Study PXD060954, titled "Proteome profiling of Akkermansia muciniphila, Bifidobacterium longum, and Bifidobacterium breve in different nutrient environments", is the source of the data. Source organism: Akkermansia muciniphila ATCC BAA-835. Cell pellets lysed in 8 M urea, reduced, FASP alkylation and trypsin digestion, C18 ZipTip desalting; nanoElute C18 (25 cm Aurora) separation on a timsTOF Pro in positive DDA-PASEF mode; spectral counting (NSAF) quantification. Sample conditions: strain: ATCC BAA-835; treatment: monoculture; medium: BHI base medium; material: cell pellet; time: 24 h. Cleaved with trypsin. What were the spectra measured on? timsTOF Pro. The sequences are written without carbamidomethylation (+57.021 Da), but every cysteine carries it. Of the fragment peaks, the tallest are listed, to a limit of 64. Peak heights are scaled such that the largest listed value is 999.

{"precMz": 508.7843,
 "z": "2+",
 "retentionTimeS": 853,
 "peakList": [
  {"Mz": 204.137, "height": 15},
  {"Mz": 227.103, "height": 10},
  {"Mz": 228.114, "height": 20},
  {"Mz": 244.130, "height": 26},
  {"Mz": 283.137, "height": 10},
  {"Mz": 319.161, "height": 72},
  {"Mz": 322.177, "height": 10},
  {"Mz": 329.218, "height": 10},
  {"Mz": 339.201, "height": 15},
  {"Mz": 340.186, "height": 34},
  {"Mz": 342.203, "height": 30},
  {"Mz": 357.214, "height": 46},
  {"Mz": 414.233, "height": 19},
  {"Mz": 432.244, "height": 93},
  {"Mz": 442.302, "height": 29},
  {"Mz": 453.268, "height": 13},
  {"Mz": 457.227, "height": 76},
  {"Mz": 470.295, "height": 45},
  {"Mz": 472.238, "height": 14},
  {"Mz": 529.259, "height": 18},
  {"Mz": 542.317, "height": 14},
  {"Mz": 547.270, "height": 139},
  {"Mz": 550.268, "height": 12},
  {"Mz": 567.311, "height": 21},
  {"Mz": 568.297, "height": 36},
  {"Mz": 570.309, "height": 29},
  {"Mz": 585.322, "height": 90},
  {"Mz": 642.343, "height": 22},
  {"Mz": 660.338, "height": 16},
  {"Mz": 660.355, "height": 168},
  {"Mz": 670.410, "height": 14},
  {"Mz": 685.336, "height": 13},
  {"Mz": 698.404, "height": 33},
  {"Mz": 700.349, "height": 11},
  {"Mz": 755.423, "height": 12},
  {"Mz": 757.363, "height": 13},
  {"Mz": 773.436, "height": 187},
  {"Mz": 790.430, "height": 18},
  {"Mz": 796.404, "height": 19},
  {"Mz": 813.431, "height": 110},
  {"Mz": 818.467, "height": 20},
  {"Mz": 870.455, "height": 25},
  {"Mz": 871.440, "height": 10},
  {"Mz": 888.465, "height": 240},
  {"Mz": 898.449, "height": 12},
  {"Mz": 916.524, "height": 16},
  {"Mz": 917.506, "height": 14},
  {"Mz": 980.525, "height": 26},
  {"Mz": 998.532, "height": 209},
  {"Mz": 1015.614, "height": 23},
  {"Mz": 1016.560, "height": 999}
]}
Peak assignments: 204.137 -> y2 +GK, 319.161 -> y3 +N(+0.98), 432.244 -> y4 +I, 547.270 -> y5 +D, 660.355 -> y6 +L, 773.436 -> y7 +L, 888.465 -> y8 +D, 244.130 -> b2 +KD, 357.214 -> b3 +L, 470.295 -> b4 +L, 585.322 -> b5 +D, 698.404 -> b6 +I, 813.431 -> b7 +N(+0.98), 870.455 -> b8 +G, 414.233 -> y4-H2O, 529.259 -> y5-H2O, 642.343 -> y6-H2O, 755.423 -> y7-H2O, 871.440 -> y8-NH3, 227.103 -> b2-NH3, 339.201 -> b3-H2O, 340.186 -> b3-NH3, 453.268 -> b4-NH3, 567.311 -> b5-H2O, 568.297 -> b5-NH3, 796.404 -> b7-NH3, 329.218 -> a3, 442.302 -> a4, 670.410 -> a6, 1016.560 -> prec, 342.203 -> internal-DLL, 457.227 -> internal-DLLD
Candidates:
  KDLLDIN(+0.98)GK, probability 99%
Molecular formula: C44H77N11O16
Monoisotopic mass: 1015.5550 Da
Precursor mass error: -0.9 ppm
Intensity explained: 84%
Cleavages seen: 8 of 8
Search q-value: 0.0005
Protein match: Malate dehydrogenase (mdh, B2UKY5)
Residues: 99-107
Precursor neutral mass: 1015.554 Da
Residues whose order the peaks leave open: none